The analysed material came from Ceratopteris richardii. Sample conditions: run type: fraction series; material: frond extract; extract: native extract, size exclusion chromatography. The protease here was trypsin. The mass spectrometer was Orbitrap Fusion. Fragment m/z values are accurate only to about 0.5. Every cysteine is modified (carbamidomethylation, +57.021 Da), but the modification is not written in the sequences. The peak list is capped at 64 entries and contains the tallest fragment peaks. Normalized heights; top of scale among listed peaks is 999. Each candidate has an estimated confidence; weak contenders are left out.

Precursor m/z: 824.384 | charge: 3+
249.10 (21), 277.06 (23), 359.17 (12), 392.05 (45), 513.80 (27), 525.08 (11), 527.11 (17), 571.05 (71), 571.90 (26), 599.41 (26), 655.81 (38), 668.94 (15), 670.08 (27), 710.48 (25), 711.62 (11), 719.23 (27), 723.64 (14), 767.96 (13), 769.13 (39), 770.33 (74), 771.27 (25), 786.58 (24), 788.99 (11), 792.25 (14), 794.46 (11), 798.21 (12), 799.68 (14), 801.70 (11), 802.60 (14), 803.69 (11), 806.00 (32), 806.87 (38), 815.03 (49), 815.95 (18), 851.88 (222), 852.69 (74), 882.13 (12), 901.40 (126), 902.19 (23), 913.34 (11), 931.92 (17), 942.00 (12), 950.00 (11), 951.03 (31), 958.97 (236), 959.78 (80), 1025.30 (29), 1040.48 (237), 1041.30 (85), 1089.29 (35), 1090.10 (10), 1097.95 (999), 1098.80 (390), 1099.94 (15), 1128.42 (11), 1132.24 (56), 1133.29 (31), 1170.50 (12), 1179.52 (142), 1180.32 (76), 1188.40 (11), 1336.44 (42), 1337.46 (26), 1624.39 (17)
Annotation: a2 = 249.10, b2 = 277.06, b3 = 392.05, y11²⁺ = 599.41, y12²⁺ = 655.81, b5 = 670.08, b6 = 769.13, y14²⁺ = 770.33, y20³⁺ = 786.58, y15²⁺ = 851.88, y16²⁺ = 901.40, b16²⁺ = 951.03, y17²⁺ = 958.97, y18²⁺ = 1040.48, y19²⁺ = 1097.95, y20²⁺ = 1179.52
Matches: {"IYDYDVYNDLGNPDKDPDLAR": 0.99}
Matched intensity: 59%; Bonds covered: 10 of 20; From protein: Lipoxygenase (KP509_04G085100, A0A8T2UYV8); Protein positions: 277-297